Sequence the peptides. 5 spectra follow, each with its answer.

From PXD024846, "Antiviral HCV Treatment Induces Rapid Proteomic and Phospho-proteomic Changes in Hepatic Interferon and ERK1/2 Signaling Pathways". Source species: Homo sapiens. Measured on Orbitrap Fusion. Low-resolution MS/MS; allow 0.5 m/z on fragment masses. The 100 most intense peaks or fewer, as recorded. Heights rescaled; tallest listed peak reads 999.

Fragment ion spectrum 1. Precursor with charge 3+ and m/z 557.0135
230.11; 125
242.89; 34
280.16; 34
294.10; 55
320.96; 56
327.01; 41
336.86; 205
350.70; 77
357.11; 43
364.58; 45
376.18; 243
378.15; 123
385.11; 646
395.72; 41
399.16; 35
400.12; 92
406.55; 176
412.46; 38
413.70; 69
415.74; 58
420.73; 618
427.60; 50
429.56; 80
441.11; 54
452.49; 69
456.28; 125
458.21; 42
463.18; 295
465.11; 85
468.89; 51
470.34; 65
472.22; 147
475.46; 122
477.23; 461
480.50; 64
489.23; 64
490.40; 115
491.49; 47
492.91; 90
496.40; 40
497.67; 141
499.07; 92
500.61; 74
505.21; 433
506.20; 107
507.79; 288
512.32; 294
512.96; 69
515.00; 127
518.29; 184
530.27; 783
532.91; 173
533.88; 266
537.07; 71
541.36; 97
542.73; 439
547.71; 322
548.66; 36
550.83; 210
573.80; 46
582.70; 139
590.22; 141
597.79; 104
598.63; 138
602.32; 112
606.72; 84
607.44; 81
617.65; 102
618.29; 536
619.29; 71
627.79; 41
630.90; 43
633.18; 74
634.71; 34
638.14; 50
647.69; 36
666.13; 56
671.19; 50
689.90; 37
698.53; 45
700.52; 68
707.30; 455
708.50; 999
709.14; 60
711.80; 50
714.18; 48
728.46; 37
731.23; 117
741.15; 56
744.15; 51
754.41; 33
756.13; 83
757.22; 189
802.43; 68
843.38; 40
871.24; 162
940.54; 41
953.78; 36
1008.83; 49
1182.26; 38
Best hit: (tmt)-K(tmt)IS(ph)AIIEK(tmt)
Certainty: confident, 99%
Other candidates: -
Share of listed intensity explained: 30%
Order not shown by the fragments: K1-I2
Fragment assignments:
376.18 y1
385.11 b3-H3PO4^2
420.73 b4-H3PO4^2
477.23 b5-H3PO4^2
492.91 y7-H3PO4^2
505.21 y2
506.20 y2 iso1
532.91 y7-H2O^2
533.88 b6-H3PO4^2
582.70 b6^2
598.63 b7-H3PO4^2
618.29 y3
619.29 y3 iso1
700.52 b2
731.23 y4
802.43 y5

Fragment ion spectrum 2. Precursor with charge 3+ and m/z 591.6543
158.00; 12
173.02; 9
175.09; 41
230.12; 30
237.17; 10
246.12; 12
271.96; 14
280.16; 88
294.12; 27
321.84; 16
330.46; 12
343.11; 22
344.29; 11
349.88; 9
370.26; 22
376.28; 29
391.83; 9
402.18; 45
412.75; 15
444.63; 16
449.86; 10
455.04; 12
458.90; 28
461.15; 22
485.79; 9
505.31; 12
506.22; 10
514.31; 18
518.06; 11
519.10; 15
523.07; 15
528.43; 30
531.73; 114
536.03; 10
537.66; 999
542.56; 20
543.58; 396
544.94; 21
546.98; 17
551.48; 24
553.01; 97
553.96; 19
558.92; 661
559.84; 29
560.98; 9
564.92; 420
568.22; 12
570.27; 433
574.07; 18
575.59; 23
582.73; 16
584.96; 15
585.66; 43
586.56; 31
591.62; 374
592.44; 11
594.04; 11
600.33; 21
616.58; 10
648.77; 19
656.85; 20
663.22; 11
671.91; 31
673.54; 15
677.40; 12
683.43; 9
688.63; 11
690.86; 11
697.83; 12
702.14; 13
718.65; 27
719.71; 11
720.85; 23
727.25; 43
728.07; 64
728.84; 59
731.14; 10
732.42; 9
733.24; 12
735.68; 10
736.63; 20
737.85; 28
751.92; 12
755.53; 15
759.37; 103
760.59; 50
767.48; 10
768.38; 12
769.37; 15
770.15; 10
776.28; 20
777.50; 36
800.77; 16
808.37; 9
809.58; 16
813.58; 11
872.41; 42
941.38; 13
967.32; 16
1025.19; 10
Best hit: (tmt)-K(tmt)M(ox)S(ph)LGQLQSAR
Certainty: confident, 99%
Other candidates: -
Share of listed intensity explained: 20%
Order not shown by the fragments: K1-S3, G5-Q6, S9-A10
Fragment assignments:
175.09 y1
402.18 b3-H3PO4^2
458.90 b4-H3PO4^2
461.15 y4
544.94 y10-H3PO4^2
551.48 b6-H3PO4^2
558.92 precursor-H3PO4^3
600.33 b6^2
671.91 b8-H3PO4^2
720.85 b8^2
759.37 y7
872.41 y8

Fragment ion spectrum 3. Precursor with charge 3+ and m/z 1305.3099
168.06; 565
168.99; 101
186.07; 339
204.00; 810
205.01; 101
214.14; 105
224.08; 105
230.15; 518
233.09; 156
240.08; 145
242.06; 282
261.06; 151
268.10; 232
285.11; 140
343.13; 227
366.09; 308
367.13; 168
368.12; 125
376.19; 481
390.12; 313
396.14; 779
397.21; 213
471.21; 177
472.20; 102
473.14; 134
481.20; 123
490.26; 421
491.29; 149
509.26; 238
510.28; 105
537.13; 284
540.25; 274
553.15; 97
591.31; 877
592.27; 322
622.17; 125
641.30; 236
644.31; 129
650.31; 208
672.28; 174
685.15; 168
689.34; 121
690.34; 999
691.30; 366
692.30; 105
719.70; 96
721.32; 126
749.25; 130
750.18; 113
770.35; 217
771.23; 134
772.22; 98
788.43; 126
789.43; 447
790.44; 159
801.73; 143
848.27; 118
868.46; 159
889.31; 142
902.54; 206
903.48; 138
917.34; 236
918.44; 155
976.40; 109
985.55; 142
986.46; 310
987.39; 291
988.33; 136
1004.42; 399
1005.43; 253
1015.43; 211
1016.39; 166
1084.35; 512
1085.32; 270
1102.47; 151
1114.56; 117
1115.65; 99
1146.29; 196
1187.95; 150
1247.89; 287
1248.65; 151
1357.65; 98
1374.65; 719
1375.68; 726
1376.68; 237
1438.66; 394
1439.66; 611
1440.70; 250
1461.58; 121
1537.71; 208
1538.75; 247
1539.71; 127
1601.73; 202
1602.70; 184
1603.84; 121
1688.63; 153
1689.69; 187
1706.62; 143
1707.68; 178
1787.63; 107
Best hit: (tmt)-LQS(ph)TEFSPSGSETGSPGLQIYPYEM(ox)LVVTNK(tmt)
Certainty: fairly confident, 90%
Other candidates: (tmt)-LQST(ph)EFSPSGSETGSPGLQIYPYEM(ox)LVVTNK(tmt) [doubtful, 10%]
Share of listed intensity explained: 40%
Order not shown by the fragments: S3-E5, P8-I20, P22-M25
Fragment assignments, taking the likeliest candidate:
343.13 b1
376.19 y1
471.21 b2
490.26 y2
491.29 y2 iso1
540.25 b3-H3PO4
591.31 y3
592.27 y3 iso1
641.30 b4-H3PO4
672.28 y4-H2O or b10^2
690.34 y4
691.30 y4 iso1
721.32 b4-H2O
770.35 b5-H3PO4
771.23 b5-H3PO4 iso1
789.43 y5
790.44 y5 iso1
868.46 b5
902.54 y6
903.48 y6 iso1
917.34 b6-H3PO4
918.44 b6-H3PO4 iso1
1004.42 b7-H3PO4
1005.43 b7-H3PO4 iso1
1015.43 b6
1016.39 b6 iso1
1084.35 b7-H2O
1085.32 b7-H2O iso1
1102.47 b7
1438.66 y10
1461.58 b12-H3PO4
1601.73 y11
1602.70 y11 iso1
1689.69 a14

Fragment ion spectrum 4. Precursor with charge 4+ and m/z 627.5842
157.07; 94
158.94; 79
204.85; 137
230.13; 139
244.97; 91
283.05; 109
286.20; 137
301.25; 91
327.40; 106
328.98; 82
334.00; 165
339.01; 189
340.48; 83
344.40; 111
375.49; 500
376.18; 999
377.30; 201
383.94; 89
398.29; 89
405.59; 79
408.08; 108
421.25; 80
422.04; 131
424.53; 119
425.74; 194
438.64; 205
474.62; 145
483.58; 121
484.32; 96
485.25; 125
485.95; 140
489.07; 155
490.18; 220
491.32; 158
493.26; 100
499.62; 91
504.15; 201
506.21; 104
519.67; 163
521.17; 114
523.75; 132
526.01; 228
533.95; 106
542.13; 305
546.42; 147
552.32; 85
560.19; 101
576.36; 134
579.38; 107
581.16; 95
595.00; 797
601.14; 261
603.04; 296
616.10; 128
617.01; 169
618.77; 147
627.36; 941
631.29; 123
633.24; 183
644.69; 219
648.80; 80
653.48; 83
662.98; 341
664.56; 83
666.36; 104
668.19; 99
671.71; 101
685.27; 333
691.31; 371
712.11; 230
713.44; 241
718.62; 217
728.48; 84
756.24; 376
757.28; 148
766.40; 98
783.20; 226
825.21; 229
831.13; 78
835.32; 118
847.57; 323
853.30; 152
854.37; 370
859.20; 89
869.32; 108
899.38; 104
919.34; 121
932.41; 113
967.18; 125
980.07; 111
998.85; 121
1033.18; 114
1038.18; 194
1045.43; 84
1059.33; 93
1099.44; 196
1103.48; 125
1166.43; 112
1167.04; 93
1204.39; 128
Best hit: (tmt)-SVS(ph)EAALAQPQGPLGTDSLK(tmt)
Certainty: fairly confident, 85%
Other candidates: (tmt)-S(ph)VSEAALAQPQGPLGTDSLK(tmt) [doubtful, 15%]
Share of listed intensity explained: 22%
Order not shown by the fragments: V2-E4, L7-Q9, P10-T16, S18-L19
Fragment assignments, taking the likeliest candidate:
158.94 b1^2
376.18 y1
377.30 y1 iso1
485.25 b3-H3PO4
576.36 y3
685.27 b5-H3PO4
691.31 y4
712.11 b4
756.24 b6-H3PO4
757.28 b6-H3PO4 iso1
783.20 b5
854.37 b6
869.32 b7-H3PO4
1166.43 b9

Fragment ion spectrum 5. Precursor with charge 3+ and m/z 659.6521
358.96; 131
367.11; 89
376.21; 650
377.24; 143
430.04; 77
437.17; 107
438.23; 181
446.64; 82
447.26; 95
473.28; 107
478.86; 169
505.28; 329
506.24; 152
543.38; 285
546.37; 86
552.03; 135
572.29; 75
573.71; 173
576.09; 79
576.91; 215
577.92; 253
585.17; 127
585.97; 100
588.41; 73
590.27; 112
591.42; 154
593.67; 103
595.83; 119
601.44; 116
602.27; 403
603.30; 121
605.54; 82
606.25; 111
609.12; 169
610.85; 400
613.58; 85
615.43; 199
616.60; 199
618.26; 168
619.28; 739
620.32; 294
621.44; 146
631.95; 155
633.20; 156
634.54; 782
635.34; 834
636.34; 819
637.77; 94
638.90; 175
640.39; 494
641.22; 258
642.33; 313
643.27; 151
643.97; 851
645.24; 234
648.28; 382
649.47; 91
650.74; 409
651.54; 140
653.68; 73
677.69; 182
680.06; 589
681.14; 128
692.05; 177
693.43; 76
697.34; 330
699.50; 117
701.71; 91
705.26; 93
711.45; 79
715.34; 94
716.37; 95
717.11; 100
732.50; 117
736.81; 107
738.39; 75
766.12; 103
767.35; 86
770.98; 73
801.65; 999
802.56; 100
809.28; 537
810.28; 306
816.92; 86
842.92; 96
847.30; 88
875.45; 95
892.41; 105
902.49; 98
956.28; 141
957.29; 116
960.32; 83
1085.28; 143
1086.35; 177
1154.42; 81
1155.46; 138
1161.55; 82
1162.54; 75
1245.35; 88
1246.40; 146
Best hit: (tmt)-SS(ph)PVEFEC(cam)INEK(tmt)
Certainty: fairly confident, 90%
Other candidates: (tmt)-S(ph)SPVEFEC(cam)INEK(tmt) [doubtful, 10%]
Share of listed intensity explained: 32%
Order not shown by the fragments: S1-E5
Fragment assignments, taking the likeliest candidate:
376.21 y1
377.24 y1 iso1
430.04 b6-H3PO4^2
478.86 b6^2
505.28 y2
543.38 b7^2
602.27 y3-NH3
603.30 y3-NH3 iso1
619.28 y3
620.32 y3 iso1
653.68 precursor-H2O^3
680.06 b9^2
711.45 b5-H3PO4
715.34 y4-NH3
732.50 y4
736.81 b10^2
738.39 y10-H2O^2
801.65 b11^2
809.28 b5
810.28 b5 iso1
892.41 y5
956.28 b6
1245.35 b8